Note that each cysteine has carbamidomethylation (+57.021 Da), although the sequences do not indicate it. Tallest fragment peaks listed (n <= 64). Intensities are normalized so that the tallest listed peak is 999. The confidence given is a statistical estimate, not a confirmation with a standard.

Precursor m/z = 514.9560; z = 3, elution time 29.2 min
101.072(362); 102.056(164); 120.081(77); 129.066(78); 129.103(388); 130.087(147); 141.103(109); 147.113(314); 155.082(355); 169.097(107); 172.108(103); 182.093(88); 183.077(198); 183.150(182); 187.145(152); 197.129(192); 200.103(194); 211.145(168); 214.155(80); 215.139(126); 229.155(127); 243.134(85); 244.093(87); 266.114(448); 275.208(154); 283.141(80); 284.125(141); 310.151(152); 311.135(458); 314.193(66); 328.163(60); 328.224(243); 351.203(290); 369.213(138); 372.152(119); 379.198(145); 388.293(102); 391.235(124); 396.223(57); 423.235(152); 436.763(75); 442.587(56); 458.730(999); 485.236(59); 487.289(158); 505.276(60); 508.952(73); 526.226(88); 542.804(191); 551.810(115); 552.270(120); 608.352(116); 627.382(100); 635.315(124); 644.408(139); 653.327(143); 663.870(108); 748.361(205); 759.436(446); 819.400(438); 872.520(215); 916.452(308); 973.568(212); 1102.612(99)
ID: QAQIETLDQQLKK - almost certain, 99%
Mods: none | Formula: C66H115N19O23 | Monoisotopic mass: 1541.8413 Da | Precursor error: +3.1 ppm | Share of listed intensity explained: 53% | Source protein: Sorting nexin-2 (LOC116297462, A0A6P8IA27) | Residues: 284-296 | Precursor neutral mass: 1541.846 Da
Assigned peaks: 101.072 = a1; 102.056 = immonium E; 129.103 = y1-H2O; 130.087 = y1-NH3; 147.113 = y1; 172.108 = a2; 182.093 = b2-H2O; 183.077 = b2-NH3; 187.145 = TL-CO internal; 197.129 = TL-H2O internal; 200.103 = b2; 215.139 = TL internal; 243.134 = IE internal; 244.093 = DQ internal; 275.208 = y2; 310.151 = b3-H2O; 311.135 = b3-NH3; 314.193 = y5-NH3^2+; 328.163 = b3; 372.152 = DQQ internal; 388.293 = y3; 423.235 = b4-H2O; 436.763 = y7^2+; 485.236 = LDQQ internal; 487.289 = y8^2+; 508.952 = p-H2O^3+; 542.804 = y9-H2O^2+; 551.810 = y9^2+; 608.352 = y10^2+; 627.382 = y5-NH3; 644.408 = y5; 653.327 = b6-H2O; 663.870 = y11-NH3^2+; 759.436 = y6; 872.520 = y7; 973.568 = y8; 1102.612 = y9
Likely interfering peptide: IPANENPFK/2 at m/z 515.27, with 211.145 = b2; 391.235 = y3; 396.223 = b4; 505.276 = y4; 748.361 = y6; 819.400 = y7; 916.452 = y8

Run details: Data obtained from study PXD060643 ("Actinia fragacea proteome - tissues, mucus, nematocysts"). Species: Actinia fragacea. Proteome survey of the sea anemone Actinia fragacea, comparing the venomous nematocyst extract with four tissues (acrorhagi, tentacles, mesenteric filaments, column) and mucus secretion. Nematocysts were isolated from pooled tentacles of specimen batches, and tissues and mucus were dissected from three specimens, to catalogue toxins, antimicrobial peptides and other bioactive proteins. The digest was prepared with trypsin. Recorded with HCD fragmentation (instrument: Q Exactive HF).